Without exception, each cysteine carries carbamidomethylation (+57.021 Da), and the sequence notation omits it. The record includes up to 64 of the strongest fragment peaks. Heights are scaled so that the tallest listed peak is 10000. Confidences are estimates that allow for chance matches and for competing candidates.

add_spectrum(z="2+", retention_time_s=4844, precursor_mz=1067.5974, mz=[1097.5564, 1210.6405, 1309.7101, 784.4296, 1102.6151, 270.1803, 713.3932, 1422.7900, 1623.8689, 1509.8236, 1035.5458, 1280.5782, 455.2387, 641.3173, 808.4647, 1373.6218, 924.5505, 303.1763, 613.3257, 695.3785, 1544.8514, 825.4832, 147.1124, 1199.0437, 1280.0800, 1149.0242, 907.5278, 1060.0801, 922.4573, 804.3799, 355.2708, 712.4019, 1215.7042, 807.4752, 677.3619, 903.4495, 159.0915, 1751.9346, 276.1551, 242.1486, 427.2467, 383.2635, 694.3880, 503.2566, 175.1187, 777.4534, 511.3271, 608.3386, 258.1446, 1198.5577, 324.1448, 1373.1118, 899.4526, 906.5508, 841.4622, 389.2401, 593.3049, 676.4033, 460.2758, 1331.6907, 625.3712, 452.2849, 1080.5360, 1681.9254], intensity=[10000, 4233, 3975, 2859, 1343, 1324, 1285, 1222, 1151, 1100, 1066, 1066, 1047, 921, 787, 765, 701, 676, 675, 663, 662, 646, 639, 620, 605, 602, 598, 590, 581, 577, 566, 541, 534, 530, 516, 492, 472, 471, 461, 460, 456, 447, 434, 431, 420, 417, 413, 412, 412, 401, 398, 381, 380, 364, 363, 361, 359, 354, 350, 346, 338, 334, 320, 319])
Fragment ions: 175.12 y1 | 303.18 y2 | 503.26 y4 | 713.39 y6 | 784.43 y7 | 899.45 y8 | 1097.56 y10 | 1210.64 y11 | 1309.71 y12 | 1422.79 y13 | 1509.82 y14 | 1623.87 y15 | 1751.93 y16 | 270.18 b3 | 383.26 b4 | 511.33 b5 | 625.37 b6 | 712.40 b7 | 825.48 b8 | 924.55 b9 | 1080.54 y10-NH3 | 608.34 b6-NH3 | 694.39 b7-H2O | 807.48 b8-H2O | 907.53 b9-NH3 | 355.27 a4 | 242.15 internal-IQ
Peptide: VGLIQNSIVLPTDAPIAEQR (0.99)
Calculated monoisotopic mass: 2133.1794 Da
Precursor error: +0.4 ppm
Cleavages seen: 14 of 19
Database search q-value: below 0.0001

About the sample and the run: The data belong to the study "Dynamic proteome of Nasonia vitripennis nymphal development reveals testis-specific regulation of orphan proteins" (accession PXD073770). The origin of the sample is Nasonia vitripennis. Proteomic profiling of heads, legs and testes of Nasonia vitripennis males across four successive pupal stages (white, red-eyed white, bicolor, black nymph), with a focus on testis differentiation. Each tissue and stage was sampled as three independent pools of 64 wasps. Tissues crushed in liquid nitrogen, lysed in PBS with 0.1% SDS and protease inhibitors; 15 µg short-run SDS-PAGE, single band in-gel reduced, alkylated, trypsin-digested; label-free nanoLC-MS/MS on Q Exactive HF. Protein cleavage by trypsin. MS instrument: Q Exactive HF.